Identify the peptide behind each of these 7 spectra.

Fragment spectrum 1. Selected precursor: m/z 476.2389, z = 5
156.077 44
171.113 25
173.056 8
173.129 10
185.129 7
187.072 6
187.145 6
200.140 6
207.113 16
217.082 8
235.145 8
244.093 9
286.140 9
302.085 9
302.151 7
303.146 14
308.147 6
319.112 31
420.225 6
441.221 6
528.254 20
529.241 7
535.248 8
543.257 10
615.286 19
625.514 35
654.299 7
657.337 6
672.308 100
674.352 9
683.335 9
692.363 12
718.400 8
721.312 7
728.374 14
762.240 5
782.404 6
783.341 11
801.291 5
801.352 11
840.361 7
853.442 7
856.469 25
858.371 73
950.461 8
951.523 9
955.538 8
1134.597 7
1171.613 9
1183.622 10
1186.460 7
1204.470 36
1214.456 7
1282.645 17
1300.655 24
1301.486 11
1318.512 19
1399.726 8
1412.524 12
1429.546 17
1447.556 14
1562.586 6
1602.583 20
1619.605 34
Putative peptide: AKDKEENYVEDTVKAKPEFH (prob. 99%)
Precursor error: -0.7 ppm | Protein: K Homology domain-containing protein (vgln-1, Q17832) | Protein's organism: Caenorhabditis elegans | Cleavage: one end was not made by the enzyme | Residues whose order the peaks leave open: A1-K2, D3-Y8, D11-T12, P17-E18
What each peak is:
156.077 44 y1
171.113 25 n/a
173.056 8 n/a
173.129 10 n/a
185.129 7 n/a
187.072 6 n/a
187.145 6 n/a
200.140 6 b2
207.113 16 n/a
217.082 8 n/a
235.145 8 n/a
244.093 9 n/a
286.140 9 n/a
302.085 9 n/a
302.151 7 n/a
303.146 14 y2
308.147 6 n/a
319.112 31 n/a
420.225 6 y7-NH3^2+
441.221 6 n/a
528.254 20 n/a
529.241 7 y4
535.248 8 n/a
543.257 10 n/a
615.286 19 n/a
625.514 35 n/a
654.299 7 n/a
657.337 6 y5
672.308 100 n/a
674.352 9 n/a
683.335 9 b6-H2O
692.363 12 n/a
718.400 8 n/a
721.312 7 n/a
728.374 14 y6
762.240 5 n/a
782.404 6 n/a
783.341 11 n/a
801.291 5 n/a
801.352 11 n/a
840.361 7 n/a
853.442 7 n/a
856.469 25 y7
858.371 73 n/a
950.461 8 n/a
951.523 9 n/a
955.538 8 y8
1134.597 7 n/a
1171.613 9 y10
1183.622 10 n/a
1186.460 7 n/a
1204.470 36 n/a
1214.456 7 n/a
1282.645 17 y11-H2O
1300.655 24 y11
1301.486 11 n/a
1318.512 19 n/a
1399.726 8 y12
1412.524 12 n/a
1429.546 17 n/a
1447.556 14 n/a
1562.586 6 n/a
1602.583 20 n/a
1619.605 34 n/a

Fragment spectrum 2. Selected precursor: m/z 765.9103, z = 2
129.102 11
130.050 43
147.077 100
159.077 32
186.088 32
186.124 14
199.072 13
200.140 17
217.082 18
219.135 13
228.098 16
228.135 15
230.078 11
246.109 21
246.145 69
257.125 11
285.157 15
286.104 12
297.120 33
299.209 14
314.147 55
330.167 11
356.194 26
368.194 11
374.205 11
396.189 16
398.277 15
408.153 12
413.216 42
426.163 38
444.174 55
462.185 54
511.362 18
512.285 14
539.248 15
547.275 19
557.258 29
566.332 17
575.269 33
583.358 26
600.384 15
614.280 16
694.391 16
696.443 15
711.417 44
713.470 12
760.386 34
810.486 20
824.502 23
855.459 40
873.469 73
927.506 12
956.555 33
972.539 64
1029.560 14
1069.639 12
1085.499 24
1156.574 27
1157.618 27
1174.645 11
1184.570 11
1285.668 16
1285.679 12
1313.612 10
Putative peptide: TGSSEIGKIVGQQVQ (prob. 99%)
Precursor error: +0.7 ppm | Protein: Putative aldehyde dehydrogenase family 7 member A1 homolog (alh-9, P46562) | Protein's organism: Caenorhabditis elegans | Cleavage: one end was not made by the enzyme | Residues whose order the peaks leave open: T1-G2, S4-E5, G7-K8
What each peak is:
129.102 11 n/a
130.050 43 y1-NH3
147.077 100 y1
159.077 32 b2
186.088 32 internal-GQ
186.124 14 internal-GK
199.072 13 internal-SE-H2O
200.140 17 n/a
217.082 18 internal-SE
219.135 13 n/a
228.098 16 b3-H2O
228.135 15 y2-H2O
230.078 11 n/a
246.109 21 b3
246.145 69 y2
257.125 11 internal-QQ
285.157 15 internal-VGQ
286.104 12 n/a
297.120 33 n/a
299.209 14 internal-IGK
314.147 55 internal-GQQ
330.167 11 internal-SEI
356.194 26 y3-H2O
368.194 11 n/a
374.205 11 y3
396.189 16 n/a
398.277 15 internal-GKIV
408.153 12 n/a
413.216 42 internal-VGQQ
426.163 38 n/a
444.174 55 b5-H2O
462.185 54 b5
511.362 18 n/a
512.285 14 n/a
539.248 15 n/a
547.275 19 a6
557.258 29 b6-H2O
566.332 17 n/a
575.269 33 b6
583.358 26 n/a
600.384 15 n/a
614.280 16 b7-H2O
694.391 16 n/a
696.443 15 n/a
711.417 44 n/a
713.470 12 n/a
760.386 34 b8
810.486 20 n/a
824.502 23 n/a
855.459 40 b9-H2O
873.469 73 b9
927.506 12 n/a
956.555 33 y9
972.539 64 b10
1029.560 14 b11
1069.639 12 y10
1085.499 24 n/a
1156.574 27 n/a
1157.618 27 b12
1174.645 11 n/a
1184.570 11 n/a
1285.668 16 n/a
1285.679 12 b13
1313.612 10 n/a

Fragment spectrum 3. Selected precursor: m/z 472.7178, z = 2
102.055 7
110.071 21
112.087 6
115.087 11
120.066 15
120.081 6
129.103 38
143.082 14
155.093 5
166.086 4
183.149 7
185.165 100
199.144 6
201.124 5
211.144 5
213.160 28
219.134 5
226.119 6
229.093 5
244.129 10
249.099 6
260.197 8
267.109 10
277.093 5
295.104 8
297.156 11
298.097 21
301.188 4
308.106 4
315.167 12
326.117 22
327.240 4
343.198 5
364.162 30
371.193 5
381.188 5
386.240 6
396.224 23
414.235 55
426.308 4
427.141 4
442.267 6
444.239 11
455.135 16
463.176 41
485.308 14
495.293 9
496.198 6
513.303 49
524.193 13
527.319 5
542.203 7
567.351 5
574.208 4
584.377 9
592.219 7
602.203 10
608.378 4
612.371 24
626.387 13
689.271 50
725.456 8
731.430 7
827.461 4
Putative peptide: AAIPEHC[Carbamidomethyl]F (prob. 99%)
Precursor error: -1.2 ppm | Protein: Delta(12) fatty acid desaturase fat-2 (fat-2, G5EGA5) | Protein's organism: Caenorhabditis elegans | Cleavage: one end was not made by the enzyme | Residues whose order the peaks leave open: none
What each peak is:
102.055 7 Imm-E
110.071 21 Imm-H
112.087 6 n/a
115.087 11 a2
120.066 15 n/a
120.081 6 Imm-F
129.103 38 n/a
143.082 14 b2
155.093 5 n/a
166.086 4 y1
183.149 7 n/a
185.165 100 n/a
199.144 6 n/a
201.124 5 n/a
211.144 5 n/a
213.160 28 n/a
219.134 5 n/a
226.119 6 n/a
229.093 5 n/a
244.129 10 n/a
249.099 6 n/a
260.197 8 n/a
267.109 10 n/a
277.093 5 n/a
295.104 8 n/a
297.156 11 n/a
298.097 21 n/a
301.188 4 n/a
308.106 4 y2-H2O
315.167 12 n/a
326.117 22 y2
327.240 4 n/a
343.198 5 n/a
364.162 30 internal-PEH
371.193 5 n/a
381.188 5 n/a
386.240 6 n/a
396.224 23 n/a
414.235 55 n/a
426.308 4 n/a
427.141 4 internal-EHC[Carbamidomethyl]
442.267 6 n/a
444.239 11 n/a
455.135 16 n/a
463.176 41 y3
485.308 14 n/a
495.293 9 n/a
496.198 6 n/a
513.303 49 n/a
524.193 13 internal-PEHC[Carbamidomethyl]
527.319 5 n/a
542.203 7 n/a
567.351 5 n/a
574.208 4 y4-H2O
584.377 9 n/a
592.219 7 y4
602.203 10 n/a
608.378 4 n/a
612.371 24 n/a
626.387 13 n/a
689.271 50 y5
725.456 8 n/a
731.430 7 n/a
827.461 4 n/a

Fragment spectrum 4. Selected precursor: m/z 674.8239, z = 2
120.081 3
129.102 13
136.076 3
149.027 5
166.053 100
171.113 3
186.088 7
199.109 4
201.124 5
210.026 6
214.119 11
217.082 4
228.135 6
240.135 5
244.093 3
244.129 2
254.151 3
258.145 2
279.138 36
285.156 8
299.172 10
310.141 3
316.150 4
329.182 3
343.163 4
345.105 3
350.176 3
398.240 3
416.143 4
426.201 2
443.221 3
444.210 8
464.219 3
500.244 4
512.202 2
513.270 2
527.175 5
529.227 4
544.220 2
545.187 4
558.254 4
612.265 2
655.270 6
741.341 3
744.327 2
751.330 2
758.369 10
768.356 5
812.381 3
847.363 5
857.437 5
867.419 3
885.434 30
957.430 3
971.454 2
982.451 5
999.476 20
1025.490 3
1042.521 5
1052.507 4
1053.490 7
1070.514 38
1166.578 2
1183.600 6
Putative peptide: KEADNDIVNAIM[Oxidation] (prob. 99%)
Precursor error: -0.6 ppm | Protein: Nascent polypeptide-associated complex subunit alpha (icd-2, Q86S66) | Protein's organism: Caenorhabditis elegans | Cleavage: one end was not made by the enzyme | Residues whose order the peaks leave open: K1-E2, D6-V8
What each peak is:
120.081 3 n/a
129.102 13 n/a
136.076 3 n/a
149.027 5 n/a
166.053 100 y1
171.113 3 n/a
186.088 7 internal-NA
199.109 4 n/a
201.124 5 n/a
210.026 6 n/a
214.119 11 internal-VN
217.082 4 n/a
228.135 6 n/a
240.135 5 b2-H2O
244.093 3 n/a
244.129 2 n/a
254.151 3 n/a
258.145 2 b2
279.138 36 y2
285.156 8 internal-VNA
299.172 10 internal-NAI
310.141 3 n/a
316.150 4 n/a
329.182 3 b3
343.163 4 internal-NDI
345.105 3 internal-DND
350.176 3 y3
398.240 3 internal-IVNA
416.143 4 internal-ADND
426.201 2 b4-H2O
443.221 3 b8^2+
444.210 8 b4
464.219 3 y4
500.244 4 b9^2+
512.202 2 n/a
513.270 2 n/a
527.175 5 n/a
529.227 4 n/a
544.220 2 n/a
545.187 4 n/a
558.254 4 b5
612.265 2 n/a
655.270 6 b6-H2O
741.341 3 n/a
744.327 2 n/a
751.330 2 n/a
758.369 10 n/a
768.356 5 b7-H2O
812.381 3 n/a
847.363 5 n/a
857.437 5 a8
867.419 3 b8-H2O
885.434 30 b8
957.430 3 n/a
971.454 2 n/a
982.451 5 b9-NH3
999.476 20 b9
1025.490 3 n/a
1042.521 5 a10
1052.507 4 b10-H2O
1053.490 7 b10-NH3
1070.514 38 b10
1166.578 2 b11-NH3
1183.600 6 b11

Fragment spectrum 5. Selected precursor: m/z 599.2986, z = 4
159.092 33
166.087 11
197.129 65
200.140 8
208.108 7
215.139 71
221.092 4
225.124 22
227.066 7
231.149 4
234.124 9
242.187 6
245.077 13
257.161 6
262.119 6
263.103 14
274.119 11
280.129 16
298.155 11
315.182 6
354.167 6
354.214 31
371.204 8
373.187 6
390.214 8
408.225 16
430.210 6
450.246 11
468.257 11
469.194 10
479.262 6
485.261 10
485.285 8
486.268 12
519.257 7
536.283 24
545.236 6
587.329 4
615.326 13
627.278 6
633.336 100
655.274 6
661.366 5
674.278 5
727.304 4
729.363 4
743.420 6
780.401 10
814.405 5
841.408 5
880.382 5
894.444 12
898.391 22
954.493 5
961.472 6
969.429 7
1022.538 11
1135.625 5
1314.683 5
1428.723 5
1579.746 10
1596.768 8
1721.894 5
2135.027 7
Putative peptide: ELEDWKDANGTIKNFPGAKNF (prob. 99%)
Precursor error: +0.0 ppm | Protein: Glutamate dehydrogenase (gdh-1, Q23621) | Protein's organism: Caenorhabditis elegans | Cleavage: one end was not made by the enzyme | Residues whose order the peaks leave open: E1-D4, K6-T11
What each peak is:
159.092 33 Imm-W
166.087 11 y1
197.129 65 n/a
200.140 8 internal-AK
208.108 7 n/a
215.139 71 a2
221.092 4 n/a
225.124 22 b2-H2O
227.066 7 internal-ED-H2O
231.149 4 n/a
234.124 9 n/a
242.187 6 internal-IK
245.077 13 internal-ED
257.161 6 internal-GAK
262.119 6 y2-H2O
263.103 14 y2-NH3
274.119 11 n/a
280.129 16 y2
298.155 11 n/a
315.182 6 internal-WK
354.167 6 b3-H2O
354.214 31 internal-PGAK
371.204 8 internal-GAKN
373.187 6 internal-FPGA
390.214 8 y3-H2O
408.225 16 y3
430.210 6 internal-DWK
450.246 11 n/a
468.257 11 internal-PGAKN
469.194 10 b4-H2O
479.262 6 y4
485.261 10 n/a
485.285 8 n/a
486.268 12 n/a
519.257 7 y5-NH3
536.283 24 y5
545.236 6 internal-DWKD
587.329 4 n/a
615.326 13 n/a
627.278 6 n/a
633.336 100 y6
655.274 6 b5-H2O
661.366 5 n/a
674.278 5 n/a
727.304 4 n/a
729.363 4 n/a
743.420 6 n/a
780.401 10 y7
814.405 5 n/a
841.408 5 n/a
880.382 5 n/a
894.444 12 y8
898.391 22 b7-H2O
954.493 5 y17^2+
961.472 6 n/a
969.429 7 b8-H2O
1022.538 11 y9
1135.625 5 y10
1314.683 5 n/a
1428.723 5 n/a
1579.746 10 n/a
1596.768 8 b14-H2O
1721.894 5 y16
2135.027 7 y19-NH3

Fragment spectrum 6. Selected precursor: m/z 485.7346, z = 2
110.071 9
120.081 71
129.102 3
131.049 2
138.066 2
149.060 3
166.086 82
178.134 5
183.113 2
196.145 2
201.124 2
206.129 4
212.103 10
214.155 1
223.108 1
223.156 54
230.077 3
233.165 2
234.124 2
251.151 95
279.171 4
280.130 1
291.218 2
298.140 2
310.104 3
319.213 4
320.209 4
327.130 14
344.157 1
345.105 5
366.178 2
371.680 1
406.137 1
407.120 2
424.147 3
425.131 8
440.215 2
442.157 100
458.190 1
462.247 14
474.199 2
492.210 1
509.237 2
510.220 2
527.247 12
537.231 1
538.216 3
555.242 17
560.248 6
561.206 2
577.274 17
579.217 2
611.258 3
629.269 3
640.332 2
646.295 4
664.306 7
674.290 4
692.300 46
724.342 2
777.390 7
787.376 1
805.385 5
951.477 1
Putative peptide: HLPNDDLF (prob. 99%)
Precursor error: -1.0 ppm | Protein: Probable citrate synthase, mitochondrial (cts-1, P34575) | Protein's organism: Caenorhabditis elegans | Cleavage: one end was not made by the enzyme | Residues whose order the peaks leave open: H1-L2, P3-N4
What each peak is:
110.071 9 Imm-H
120.081 71 Imm-F
129.102 3 n/a
131.049 2 n/a
138.066 2 n/a
149.060 3 n/a
166.086 82 y1
178.134 5 n/a
183.113 2 n/a
196.145 2 n/a
201.124 2 n/a
206.129 4 n/a
212.103 10 internal-PN
214.155 1 n/a
223.108 1 n/a
223.156 54 a2
230.077 3 internal-ND
233.165 2 n/a
234.124 2 n/a
251.151 95 b2
279.171 4 y2
280.130 1 n/a
291.218 2 n/a
298.140 2 n/a
310.104 3 n/a
319.213 4 n/a
320.209 4 a3
327.130 14 internal-PND
344.157 1 n/a
345.105 5 internal-NDD
366.178 2 n/a
371.680 1 n/a
406.137 1 n/a
407.120 2 n/a
424.147 3 n/a
425.131 8 n/a
440.215 2 internal-LPND
442.157 100 internal-PNDD
458.190 1 internal-NDDL
462.247 14 b4
474.199 2 n/a
492.210 1 n/a
509.237 2 n/a
510.220 2 n/a
527.247 12 n/a
537.231 1 n/a
538.216 3 n/a
555.242 17 internal-PNDDL
560.248 6 b5-NH3
561.206 2 n/a
577.274 17 b5
579.217 2 n/a
611.258 3 n/a
629.269 3 n/a
640.332 2 n/a
646.295 4 n/a
664.306 7 a6
674.290 4 b6-H2O
692.300 46 b6
724.342 2 n/a
777.390 7 a7
787.376 1 b7-H2O
805.385 5 b7
951.477 1 n/a

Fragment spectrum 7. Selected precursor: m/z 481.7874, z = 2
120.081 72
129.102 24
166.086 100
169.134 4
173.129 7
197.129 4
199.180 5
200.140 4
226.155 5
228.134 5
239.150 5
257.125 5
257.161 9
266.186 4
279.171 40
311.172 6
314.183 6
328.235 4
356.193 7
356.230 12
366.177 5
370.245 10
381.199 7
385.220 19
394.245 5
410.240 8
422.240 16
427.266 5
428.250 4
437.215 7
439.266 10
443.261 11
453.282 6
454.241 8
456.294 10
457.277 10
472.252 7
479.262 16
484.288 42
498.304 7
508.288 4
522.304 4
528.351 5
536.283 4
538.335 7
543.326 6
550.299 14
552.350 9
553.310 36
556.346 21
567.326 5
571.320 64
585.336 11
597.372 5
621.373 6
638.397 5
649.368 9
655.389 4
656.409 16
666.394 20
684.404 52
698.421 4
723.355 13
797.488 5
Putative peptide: GAKGAVSILF (prob. 99%)
Precursor error: +0.6 ppm | Protein: Propionyl-CoA carboxylase beta chain, mitochondrial (pccb-1, Q20676) | Protein's organism: Caenorhabditis elegans | Cleavage: one end was not made by the enzyme | Residues whose order the peaks leave open: G1-K3
What each peak is:
120.081 72 Imm-F
129.102 24 n/a
166.086 100 y1
169.134 4 n/a
173.129 7 n/a
197.129 4 n/a
199.180 5 n/a
200.140 4 internal-AK
226.155 5 n/a
228.134 5 internal-GAV
239.150 5 b3-H2O
257.125 5 n/a
257.161 9 b3
266.186 4 n/a
279.171 40 y2
311.172 6 n/a
314.183 6 b4
328.235 4 n/a
356.193 7 n/a
356.230 12 internal-KGAV
366.177 5 n/a
370.245 10 n/a
381.199 7 n/a
385.220 19 b5
394.245 5 n/a
410.240 8 n/a
422.240 16 n/a
427.266 5 n/a
428.250 4 n/a
437.215 7 n/a
439.266 10 n/a
443.261 11 n/a
453.282 6 n/a
454.241 8 n/a
456.294 10 a6
457.277 10 n/a
472.252 7 n/a
479.262 16 n/a
484.288 42 b6
498.304 7 n/a
508.288 4 n/a
522.304 4 n/a
528.351 5 n/a
536.283 4 n/a
538.335 7 n/a
543.326 6 a7
550.299 14 n/a
552.350 9 n/a
553.310 36 b7-H2O
556.346 21 n/a
567.326 5 n/a
571.320 64 b7
585.336 11 n/a
597.372 5 n/a
621.373 6 n/a
638.397 5 n/a
649.368 9 n/a
655.389 4 n/a
656.409 16 a8
666.394 20 b8-H2O
684.404 52 b8
698.421 4 n/a
723.355 13 n/a
797.488 5 b9

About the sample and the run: Sample organism: Caenorhabditis elegans. The proteins had been digested by chymotrypsin.